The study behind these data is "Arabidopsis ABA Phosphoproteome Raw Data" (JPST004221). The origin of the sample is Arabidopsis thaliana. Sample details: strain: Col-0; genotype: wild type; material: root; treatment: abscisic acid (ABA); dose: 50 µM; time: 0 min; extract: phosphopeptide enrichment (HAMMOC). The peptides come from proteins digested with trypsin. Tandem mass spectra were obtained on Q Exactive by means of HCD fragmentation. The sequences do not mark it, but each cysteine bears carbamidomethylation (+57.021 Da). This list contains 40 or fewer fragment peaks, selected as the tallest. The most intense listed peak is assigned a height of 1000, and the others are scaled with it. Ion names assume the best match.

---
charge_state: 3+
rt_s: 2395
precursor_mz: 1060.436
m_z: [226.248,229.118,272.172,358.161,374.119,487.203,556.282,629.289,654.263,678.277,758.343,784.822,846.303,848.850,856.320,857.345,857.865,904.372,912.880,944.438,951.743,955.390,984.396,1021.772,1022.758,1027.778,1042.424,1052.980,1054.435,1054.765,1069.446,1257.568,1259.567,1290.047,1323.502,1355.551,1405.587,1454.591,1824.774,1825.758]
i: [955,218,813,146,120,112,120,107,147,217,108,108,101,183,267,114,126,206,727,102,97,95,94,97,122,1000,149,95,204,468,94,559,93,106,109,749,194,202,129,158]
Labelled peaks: 272.172 y2 +PR, 654.263 y5 +SQS[+79.9663], 856.320 y7 +SD, 955.390 y8 +V, 1042.424 y9 +S, 1355.551 y12 +PSE, 678.277 y12 2+, 984.396 y25 3+, 229.118 b2 +LD, 358.161 b3 +E, 487.203 b4 +E, 846.303 b7 +DED, 1454.591 b12, 784.822 b13 2+ +N, 848.850 b14 2+ +Q, 912.880 b15 2+ +Q, 1069.446 b18 2+ +PSE, 556.282 y5-H3PO4, 758.343 y7-H3PO4, 944.438 y9-H3PO4, 1257.568 y12-H3PO4, 629.289 y12-H3PO4 2+, 1323.502 b11-H2O, 904.372 b15-NH3 2+, 1405.587 b25-H3PO4 2+, 1027.778 prec-H3PO4 3+, 1054.435 prec-H2O 3+, 1054.765 prec-NH3 3+, 374.119 int. DEE
Assignment: LDEEDEDDDKHLNQQPSESVSDSQS[+79.9663]PR [95%]
Chemical formula: C123H192N37O60P; Calculated monoisotopic mass: 3178.2848 Da; Cleavages seen: 13 of 26; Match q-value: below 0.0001; Measured neutral mass: 3178.286 Da